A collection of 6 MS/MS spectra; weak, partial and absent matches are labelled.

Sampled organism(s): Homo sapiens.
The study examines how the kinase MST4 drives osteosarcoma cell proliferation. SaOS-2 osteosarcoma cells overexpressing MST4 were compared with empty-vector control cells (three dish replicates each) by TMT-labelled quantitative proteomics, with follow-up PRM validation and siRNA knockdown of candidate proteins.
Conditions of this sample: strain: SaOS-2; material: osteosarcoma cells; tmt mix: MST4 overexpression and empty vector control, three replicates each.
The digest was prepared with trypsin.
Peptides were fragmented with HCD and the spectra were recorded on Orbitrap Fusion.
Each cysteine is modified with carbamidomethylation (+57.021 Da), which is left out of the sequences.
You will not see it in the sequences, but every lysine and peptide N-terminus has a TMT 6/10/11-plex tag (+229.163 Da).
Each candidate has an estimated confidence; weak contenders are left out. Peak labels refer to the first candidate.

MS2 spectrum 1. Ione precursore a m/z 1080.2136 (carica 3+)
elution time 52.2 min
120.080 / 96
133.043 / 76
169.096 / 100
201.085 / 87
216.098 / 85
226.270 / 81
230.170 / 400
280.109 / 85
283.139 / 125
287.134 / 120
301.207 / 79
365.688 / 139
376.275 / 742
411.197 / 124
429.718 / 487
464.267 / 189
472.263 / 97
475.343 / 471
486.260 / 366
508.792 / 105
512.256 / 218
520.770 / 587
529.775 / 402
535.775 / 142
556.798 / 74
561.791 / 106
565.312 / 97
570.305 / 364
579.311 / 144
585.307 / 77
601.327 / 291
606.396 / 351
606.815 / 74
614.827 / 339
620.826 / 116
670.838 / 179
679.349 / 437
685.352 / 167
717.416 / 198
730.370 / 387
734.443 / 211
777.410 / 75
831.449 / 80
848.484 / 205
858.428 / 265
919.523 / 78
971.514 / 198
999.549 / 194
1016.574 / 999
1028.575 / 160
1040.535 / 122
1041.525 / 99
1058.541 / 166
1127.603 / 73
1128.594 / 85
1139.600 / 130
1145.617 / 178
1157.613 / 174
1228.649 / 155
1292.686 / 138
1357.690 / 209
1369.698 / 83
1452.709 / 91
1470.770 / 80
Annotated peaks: nothing assigned
Leading candidate: none found

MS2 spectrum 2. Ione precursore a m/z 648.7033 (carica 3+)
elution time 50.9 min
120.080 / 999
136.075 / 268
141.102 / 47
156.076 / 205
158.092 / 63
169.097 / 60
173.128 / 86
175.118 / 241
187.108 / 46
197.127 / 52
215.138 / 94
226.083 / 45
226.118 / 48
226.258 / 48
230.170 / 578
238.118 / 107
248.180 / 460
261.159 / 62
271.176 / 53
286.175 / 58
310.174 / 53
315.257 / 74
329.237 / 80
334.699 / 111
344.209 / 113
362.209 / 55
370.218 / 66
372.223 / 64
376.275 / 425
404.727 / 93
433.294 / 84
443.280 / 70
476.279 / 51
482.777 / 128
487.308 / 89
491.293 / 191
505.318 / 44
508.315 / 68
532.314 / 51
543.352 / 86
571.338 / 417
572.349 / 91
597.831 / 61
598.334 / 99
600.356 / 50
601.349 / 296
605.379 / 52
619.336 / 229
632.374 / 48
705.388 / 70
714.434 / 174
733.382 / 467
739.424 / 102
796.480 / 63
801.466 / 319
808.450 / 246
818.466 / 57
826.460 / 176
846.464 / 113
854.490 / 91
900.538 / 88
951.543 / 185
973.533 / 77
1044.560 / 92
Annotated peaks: y(1) +K 376.275, y(4) +N(-17.03)GA 601.349, y(5) +L 714.434, y(6) +S 801.466, y(7) +V 900.538, b(1) +V 329.237, b(2) +N 443.280, b(3) +Q 571.338, b(5) +PA 739.424, b(6) +S 826.460, b(7) +F 973.533, b(8) +A 1044.560, y(3)-NH3 487.308, int PA-CO 141.102, int PA 169.097, int VS 187.108, int N(-17.03)GA 226.083, int QP 226.118, imm(F) 120.080, tag ion 230.170
Leading candidate: VNQPASFAVSLN(-17.03)GAK (0.55)

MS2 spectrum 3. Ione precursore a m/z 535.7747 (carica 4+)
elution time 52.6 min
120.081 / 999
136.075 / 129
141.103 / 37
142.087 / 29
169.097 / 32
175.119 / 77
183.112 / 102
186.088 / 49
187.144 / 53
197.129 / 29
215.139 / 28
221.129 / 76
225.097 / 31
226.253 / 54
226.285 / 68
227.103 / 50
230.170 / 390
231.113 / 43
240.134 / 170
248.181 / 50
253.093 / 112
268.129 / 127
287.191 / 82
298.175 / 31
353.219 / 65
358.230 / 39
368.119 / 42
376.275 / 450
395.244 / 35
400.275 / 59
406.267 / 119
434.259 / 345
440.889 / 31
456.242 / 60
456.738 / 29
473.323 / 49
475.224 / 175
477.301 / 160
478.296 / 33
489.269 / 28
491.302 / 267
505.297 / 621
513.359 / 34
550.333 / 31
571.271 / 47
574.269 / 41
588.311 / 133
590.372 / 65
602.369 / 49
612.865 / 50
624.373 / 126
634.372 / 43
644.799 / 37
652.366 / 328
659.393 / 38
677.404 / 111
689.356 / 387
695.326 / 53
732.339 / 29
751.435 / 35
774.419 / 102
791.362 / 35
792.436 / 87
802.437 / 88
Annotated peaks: y(1) +K 376.275, y(2) +D 491.302, y(3) +V 590.372, y(4) +S 677.404, y(5) +D(-18.01) 774.419, y(6) 2+ +H 456.242, y(8) 2+ +DD 571.271, y(9) 2+ +F 644.799, y(10) 2+ +T 695.326, b(1) +G 287.191, b(2) +F 434.259, b(3) +A 505.297, b(4) +F 652.366, b(5) +V 751.435, b(11) 2+ 732.339, y(4)-H2O 659.393, a(2) 406.267, a(3) 477.301, a(4) 624.373, int DH-CO 225.097, int DH 253.093, int DDH 368.119, imm(F) 120.081, tag ion 230.170
Leading candidate: GFAFVTFDDHD(-18.01)SVDK (0.55) or GFAFVTFDD(-18.01)HDSVDK (0.10) or GFAFVTFD(-18.01)DHDSVDK (0.10) or GFAFVTFDDHDS(-18.01)VDK (0.10)
The site of the modification is ambiguous.

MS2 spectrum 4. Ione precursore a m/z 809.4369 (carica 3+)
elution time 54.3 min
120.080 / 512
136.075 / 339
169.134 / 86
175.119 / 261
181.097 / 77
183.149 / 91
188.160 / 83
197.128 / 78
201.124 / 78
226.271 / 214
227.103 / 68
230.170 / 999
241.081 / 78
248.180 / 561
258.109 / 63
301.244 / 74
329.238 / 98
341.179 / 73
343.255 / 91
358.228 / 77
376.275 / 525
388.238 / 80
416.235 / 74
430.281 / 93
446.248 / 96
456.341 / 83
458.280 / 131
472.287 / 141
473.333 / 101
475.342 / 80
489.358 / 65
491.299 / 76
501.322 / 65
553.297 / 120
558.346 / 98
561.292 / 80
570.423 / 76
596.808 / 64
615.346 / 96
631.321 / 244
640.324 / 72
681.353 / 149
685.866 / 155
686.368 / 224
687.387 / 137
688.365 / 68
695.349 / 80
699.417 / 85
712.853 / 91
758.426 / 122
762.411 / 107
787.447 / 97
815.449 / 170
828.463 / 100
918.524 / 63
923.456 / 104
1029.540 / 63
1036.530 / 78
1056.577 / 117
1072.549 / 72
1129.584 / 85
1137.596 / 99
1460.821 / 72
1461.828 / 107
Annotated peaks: y(1) +K 376.275, y(2) +D 491.299, y(9) 2+ 685.866, b(1) +V 329.238, b(2) +E 458.280, b(4) +LQ 699.417, b(5) +E 828.463, b(7) +LN(+0.98) 1056.577, a(1) 301.244, a(2) 430.281, imm(F) 120.080, imm(Y) 136.075, tag ion 230.170, y(9) 2+ isotope 686.368
Leading candidate: VELQELN(+0.98)DRFANYIDK (0.40)

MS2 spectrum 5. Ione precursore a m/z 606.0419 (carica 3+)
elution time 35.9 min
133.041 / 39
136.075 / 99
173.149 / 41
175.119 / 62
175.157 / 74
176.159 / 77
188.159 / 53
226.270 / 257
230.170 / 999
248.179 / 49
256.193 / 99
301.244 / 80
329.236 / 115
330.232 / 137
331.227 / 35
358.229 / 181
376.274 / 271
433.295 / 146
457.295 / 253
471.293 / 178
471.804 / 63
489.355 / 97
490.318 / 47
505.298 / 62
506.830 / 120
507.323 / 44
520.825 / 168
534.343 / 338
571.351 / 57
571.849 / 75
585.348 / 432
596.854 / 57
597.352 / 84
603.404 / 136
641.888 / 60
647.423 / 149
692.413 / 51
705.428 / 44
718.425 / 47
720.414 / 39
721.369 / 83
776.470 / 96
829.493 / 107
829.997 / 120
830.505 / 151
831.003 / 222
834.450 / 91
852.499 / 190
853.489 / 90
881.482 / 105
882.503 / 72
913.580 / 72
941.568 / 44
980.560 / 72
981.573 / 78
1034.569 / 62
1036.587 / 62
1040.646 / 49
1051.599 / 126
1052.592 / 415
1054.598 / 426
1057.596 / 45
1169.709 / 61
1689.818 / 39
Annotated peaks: y(1) +K 376.274, y(2) +G 433.295, y(3) +T 534.343, y(4) +I 647.423, y(5) +E 776.470, b(5) 2+ 471.293, b(6) +V 1040.646, b(6) 2+ 520.825, b(7) 2+ +E 585.348, b(8) 2+ +I 641.888, b(9) 2+ +T 692.413, tag ion 230.170
Leading candidate: T(-18.01)KDGVVEITGK (0.65) or TKD(-18.01)GVVEITGK (0.25)
The site of the modification is ambiguous.

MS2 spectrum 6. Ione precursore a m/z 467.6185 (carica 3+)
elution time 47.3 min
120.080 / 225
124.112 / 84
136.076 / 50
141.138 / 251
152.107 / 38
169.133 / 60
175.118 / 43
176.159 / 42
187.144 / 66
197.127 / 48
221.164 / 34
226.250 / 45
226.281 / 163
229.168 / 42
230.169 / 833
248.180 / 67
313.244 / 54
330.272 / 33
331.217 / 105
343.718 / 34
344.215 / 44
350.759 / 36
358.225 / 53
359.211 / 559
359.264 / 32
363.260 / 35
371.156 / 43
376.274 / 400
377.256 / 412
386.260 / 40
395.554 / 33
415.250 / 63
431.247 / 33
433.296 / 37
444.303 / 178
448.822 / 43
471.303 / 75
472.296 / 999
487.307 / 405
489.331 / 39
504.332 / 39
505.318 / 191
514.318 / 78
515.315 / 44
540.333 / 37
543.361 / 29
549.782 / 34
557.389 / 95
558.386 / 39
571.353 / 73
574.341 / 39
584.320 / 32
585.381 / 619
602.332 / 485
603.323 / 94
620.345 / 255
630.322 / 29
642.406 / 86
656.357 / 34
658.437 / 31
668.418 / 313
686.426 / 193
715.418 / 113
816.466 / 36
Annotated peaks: nothing assigned
Leading candidate: unidentified